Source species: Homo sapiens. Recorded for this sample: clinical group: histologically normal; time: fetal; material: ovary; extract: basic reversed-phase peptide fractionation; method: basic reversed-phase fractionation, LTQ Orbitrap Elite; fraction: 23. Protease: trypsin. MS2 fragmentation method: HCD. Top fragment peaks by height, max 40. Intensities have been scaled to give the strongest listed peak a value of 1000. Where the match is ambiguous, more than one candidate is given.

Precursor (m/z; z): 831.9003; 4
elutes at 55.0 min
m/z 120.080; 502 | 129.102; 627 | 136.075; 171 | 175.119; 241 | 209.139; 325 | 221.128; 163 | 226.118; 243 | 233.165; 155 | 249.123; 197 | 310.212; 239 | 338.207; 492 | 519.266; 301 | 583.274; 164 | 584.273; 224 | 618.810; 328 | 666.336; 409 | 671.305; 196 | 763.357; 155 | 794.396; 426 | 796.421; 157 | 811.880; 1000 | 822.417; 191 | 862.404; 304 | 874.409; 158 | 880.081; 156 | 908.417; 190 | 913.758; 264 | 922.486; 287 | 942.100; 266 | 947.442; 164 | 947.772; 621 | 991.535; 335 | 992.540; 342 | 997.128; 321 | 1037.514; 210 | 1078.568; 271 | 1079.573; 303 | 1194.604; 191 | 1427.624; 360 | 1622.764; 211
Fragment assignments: 175.119 = y1, 519.266 = y4, 666.336 = y5, 794.396 = y6, 922.486 = y7, 1037.514 = y8, 618.810 = y10++, 763.357 = y13++, 1622.764 = y14, 811.880 = y14++, 862.404 = y15++, 880.081 = y23+++, 913.758 = y24+++, 947.442 = y25+++, 338.207 = b3, 310.212 = a3, 221.128 = int FT-CO, 249.123 = int FT, 120.080 = imm(F)
Interpretation: [-17.0265]-QLIFTTEDNGKENKTPSSDAQDKQFGTWR
Confidence in the match: 99%
Competing matches: none in contention
Mods: cyclisation to pyroglutamate on the N-terminus | Formula: C144H218N40O51 | Calculated monoisotopic mass: 3323.5695 Da | Precursor mass error: +0.8 ppm | Bonds covered: 14 of 28